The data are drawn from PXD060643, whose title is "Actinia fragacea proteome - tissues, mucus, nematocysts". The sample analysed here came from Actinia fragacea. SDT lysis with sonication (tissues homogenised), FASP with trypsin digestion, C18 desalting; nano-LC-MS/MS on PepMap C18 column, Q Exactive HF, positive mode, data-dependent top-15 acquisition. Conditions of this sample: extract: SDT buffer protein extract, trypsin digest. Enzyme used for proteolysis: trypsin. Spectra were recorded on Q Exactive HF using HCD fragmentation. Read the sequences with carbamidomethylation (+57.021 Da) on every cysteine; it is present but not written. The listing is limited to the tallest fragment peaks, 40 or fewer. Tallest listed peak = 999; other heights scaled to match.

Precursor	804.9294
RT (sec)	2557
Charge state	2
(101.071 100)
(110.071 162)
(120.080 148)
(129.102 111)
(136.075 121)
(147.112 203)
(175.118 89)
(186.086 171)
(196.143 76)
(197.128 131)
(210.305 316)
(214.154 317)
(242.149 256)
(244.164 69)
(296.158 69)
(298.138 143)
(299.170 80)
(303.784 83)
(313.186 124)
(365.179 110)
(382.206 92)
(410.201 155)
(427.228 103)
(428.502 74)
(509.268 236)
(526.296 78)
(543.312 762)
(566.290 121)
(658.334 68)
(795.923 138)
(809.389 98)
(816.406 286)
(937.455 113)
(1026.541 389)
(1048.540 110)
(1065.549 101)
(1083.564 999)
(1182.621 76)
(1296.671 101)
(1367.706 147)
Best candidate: QLANVGPIGTDPEAVK (confidence 0.99)
Elemental formula: C70H117N19O24
Calculated mass: 1607.8519 Da
Mass error: -4.7 ppm
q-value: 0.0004
Protein: Nesprin-1-like (LOC116308019, A0A6P8J3K3)
Protein positions: 9900-9915
Residues the ladder does not order: Q1-L2, P7-I8, G9-T10, P12-V15
Marked peaks:
  101.071 a1
  129.102 y1-H2O
  147.112 y1
  186.086 int. AN
  214.154 a2
  242.149 b2
  296.158 b3-NH3
  298.138 int. PEA
  299.170 int. LAN
  313.186 b3
  410.201 b4-NH3
  427.228 b4
  509.268 b5-NH3
  526.296 b5
  543.312 y5
  566.290 b6-NH3
  658.334 y6
  795.923 parent-H2O 2+
  816.406 y8
  1026.541 y10
  1048.540 b11-H2O
  1065.549 y11-H2O
  1083.564 y11
  1182.621 y12
  1296.671 y13
  1367.706 y14